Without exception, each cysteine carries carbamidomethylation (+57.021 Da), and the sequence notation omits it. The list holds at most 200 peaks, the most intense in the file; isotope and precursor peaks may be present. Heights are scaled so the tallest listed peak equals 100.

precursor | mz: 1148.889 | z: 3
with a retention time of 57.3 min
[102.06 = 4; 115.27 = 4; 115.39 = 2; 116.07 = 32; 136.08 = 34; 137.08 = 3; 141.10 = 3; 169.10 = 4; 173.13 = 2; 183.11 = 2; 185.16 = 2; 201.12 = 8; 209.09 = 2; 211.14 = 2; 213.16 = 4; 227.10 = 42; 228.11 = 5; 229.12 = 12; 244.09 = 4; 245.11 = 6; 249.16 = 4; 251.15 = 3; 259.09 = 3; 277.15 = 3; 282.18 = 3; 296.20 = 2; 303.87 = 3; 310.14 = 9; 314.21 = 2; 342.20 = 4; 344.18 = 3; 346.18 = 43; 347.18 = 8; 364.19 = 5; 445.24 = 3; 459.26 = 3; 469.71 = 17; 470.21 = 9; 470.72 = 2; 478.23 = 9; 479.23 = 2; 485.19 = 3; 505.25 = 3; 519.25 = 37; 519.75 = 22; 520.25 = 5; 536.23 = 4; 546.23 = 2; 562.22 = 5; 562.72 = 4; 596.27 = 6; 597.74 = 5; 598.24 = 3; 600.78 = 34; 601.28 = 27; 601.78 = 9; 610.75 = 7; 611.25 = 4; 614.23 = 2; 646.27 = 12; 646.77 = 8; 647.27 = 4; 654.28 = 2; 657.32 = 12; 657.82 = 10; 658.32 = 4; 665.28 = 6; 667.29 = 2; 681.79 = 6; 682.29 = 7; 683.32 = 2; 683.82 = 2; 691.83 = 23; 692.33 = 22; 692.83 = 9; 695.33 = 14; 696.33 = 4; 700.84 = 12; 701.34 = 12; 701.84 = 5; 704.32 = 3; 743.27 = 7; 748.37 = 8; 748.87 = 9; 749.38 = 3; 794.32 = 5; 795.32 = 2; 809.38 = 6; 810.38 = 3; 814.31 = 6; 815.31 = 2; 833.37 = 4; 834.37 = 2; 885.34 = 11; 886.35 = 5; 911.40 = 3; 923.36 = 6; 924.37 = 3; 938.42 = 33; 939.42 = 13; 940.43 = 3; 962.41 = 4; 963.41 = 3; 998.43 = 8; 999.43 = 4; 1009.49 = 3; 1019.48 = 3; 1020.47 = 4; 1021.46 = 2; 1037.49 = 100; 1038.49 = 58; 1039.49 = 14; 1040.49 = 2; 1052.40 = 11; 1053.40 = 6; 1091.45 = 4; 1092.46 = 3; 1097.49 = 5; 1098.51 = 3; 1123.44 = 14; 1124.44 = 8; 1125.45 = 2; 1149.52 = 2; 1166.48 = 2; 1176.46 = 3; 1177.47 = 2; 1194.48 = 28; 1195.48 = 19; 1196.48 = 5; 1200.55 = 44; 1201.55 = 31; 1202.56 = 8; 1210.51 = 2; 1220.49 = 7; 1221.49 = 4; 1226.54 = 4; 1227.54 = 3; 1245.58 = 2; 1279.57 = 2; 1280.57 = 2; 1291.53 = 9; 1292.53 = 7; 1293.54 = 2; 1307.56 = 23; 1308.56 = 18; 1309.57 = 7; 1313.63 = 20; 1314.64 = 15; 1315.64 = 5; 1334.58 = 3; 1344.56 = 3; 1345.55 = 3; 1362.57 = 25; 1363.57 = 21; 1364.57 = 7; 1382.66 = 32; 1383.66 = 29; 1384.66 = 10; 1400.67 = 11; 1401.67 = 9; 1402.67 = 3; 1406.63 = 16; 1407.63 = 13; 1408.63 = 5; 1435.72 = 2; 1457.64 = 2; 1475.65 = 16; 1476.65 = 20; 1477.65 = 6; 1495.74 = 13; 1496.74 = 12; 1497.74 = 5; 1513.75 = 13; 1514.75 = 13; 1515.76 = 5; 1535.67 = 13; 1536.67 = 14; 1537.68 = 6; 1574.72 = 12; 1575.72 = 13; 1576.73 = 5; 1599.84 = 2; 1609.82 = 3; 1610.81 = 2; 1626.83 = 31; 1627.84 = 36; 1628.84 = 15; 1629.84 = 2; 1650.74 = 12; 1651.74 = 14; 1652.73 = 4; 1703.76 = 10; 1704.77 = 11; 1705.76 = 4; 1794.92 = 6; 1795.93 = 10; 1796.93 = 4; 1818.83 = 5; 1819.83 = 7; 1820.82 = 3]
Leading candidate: HLDTEVNEVYISLLPAPPDPEEEEEAAIVEP (confidence 99%)
Modified residues: none
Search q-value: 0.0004
Organism: Homo sapiens
Order not fixed by the main ion series: H1-L2, D3-E5, P15-A16, P17-I28
Annotation:
* 116.07 = y1+
* 245.11 = y2+
* 344.18 = y3+
* 1650.74 = y15+
* 1818.83 = y17+
* 251.15 = b2+
* 596.27 = b5+
* 695.33 = b6+
* 809.38 = b7+
* 938.42 = b8+
* 469.71 = b8++
* 1037.49 = b9+
* 519.25 = b9++
* 1200.55 = b10+
* 600.78 = b10++
* 1313.63 = b11+
* 657.32 = b11++
* 1400.67 = b12+
* 700.84 = b12++
* 1513.75 = b13+
* 1626.83 = b14+
* 1794.92 = b16+
* 227.10 = y2-H2O+
* 1097.49 = y10-H2O+
* 1226.54 = y11-H2O+
* 1535.67 = y14-H2O+
* 1703.76 = y16-H2O+
* 1019.48 = b9-H2O+
* 1020.47 = b9-NH3+
* 1382.66 = b12-H2O+
* 691.83 = b12-H2O++
* 1495.74 = b13-H2O+
* 748.37 = b13-H2O++
* 1609.82 = b14-NH3+
* 1009.49 = a9+
* 141.10 = int. PA-CO
* 169.10 = int. PA
* 173.13 = int. IS-CO
* 183.11 = int. IS-H2O
* 185.16 = int. IV-CO
* 201.12 = int. IS
* 211.14 = int. LP
* 213.16 = int. IV
* 229.12 = int. LD
* 244.09 = int. NE
* 249.16 = int. YI-CO
* 259.09 = int. EE
* 277.15 = int. YI
* 282.18 = int. LPA
* 296.20 = int. ISL-H2O
* 310.14 = int. PPD
* 314.21 = int. ISL
* 342.20 = int. IVE
* 346.18 = int. YIS-H2O
* 364.19 = int. YIS
* 478.23 = int. PAPPD
* 485.19 = int. PEEE
* 536.23 = int. PPDPE
* 614.23 = int. PEEEE
* 665.28 = int. PPDPEE
* 743.27 = int. PEEEEE
* 102.06 = imm(E)
* 136.08 = imm(Y)
* 137.08 = imm(Y) isotope
* 228.11 = y2-H2O+ isotope
* 347.18 = int. YIS-H2O isotope
* 470.21 = b8++ isotope
* 470.72 = b8++ 2nd isotope
* 479.23 = int. PAPPD isotope
* 519.75 = b9++ isotope
* 520.25 = b9++ 2nd isotope
* 601.28 = b10++ isotope
* 601.78 = b10++ 2nd isotope
* 657.82 = b11++ isotope
* 658.32 = b11++ 2nd isotope
* 692.33 = b12-H2O++ isotope
* 692.83 = b12-H2O++ 2nd isotope
* 696.33 = b6+ isotope
* 701.34 = b12++ isotope
* 701.84 = b12++ 2nd isotope
* 748.87 = b13-H2O++ isotope
* 749.38 = b13-H2O++ 2nd isotope
* 810.38 = b7+ isotope
* 939.42 = b8+ isotope
* 940.43 = b8+ 2nd isotope
* 1038.49 = b9+ isotope
* 1039.49 = b9+ 2nd isotope
* 1040.49 = b9+ 3rd isotope
* 1201.55 = b10+ isotope
* 1202.56 = b10+ 2nd isotope
* 1227.54 = y11-H2O+ isotope
* 1314.64 = b11+ isotope
* 1315.64 = b11+ 2nd isotope
* 1383.66 = b12-H2O+ isotope
* 1384.66 = b12-H2O+ 2nd isotope
* 1401.67 = b12+ isotope
* 1402.67 = b12+ 2nd isotope
* 1496.74 = b13-H2O+ isotope
* 1497.74 = b13-H2O+ 2nd isotope
* 1514.75 = b13+ isotope
* 1515.76 = b13+ 2nd isotope
* 1536.67 = y14-H2O+ isotope
* 1537.68 = y14-H2O+ 2nd isotope
* 1610.81 = b14-NH3+ isotope
* 1627.84 = b14+ isotope
* 1628.84 = b14+ 2nd isotope
* 1629.84 = b14+ 3rd isotope
* 1651.74 = y15+ isotope
* 1652.73 = y15+ 2nd isotope
* 1704.77 = y16-H2O+ isotope
* 1705.76 = y16-H2O+ 2nd isotope
* 1795.93 = b16+ isotope
* 1796.93 = b16+ 2nd isotope
* 1819.83 = y17+ isotope
* 1820.82 = y17+ 2nd isotope

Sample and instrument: Sample source (organism): Homo sapiens. The proteins had been digested by trypsin. Spectra from Q Exactive, fragmentation method HCD.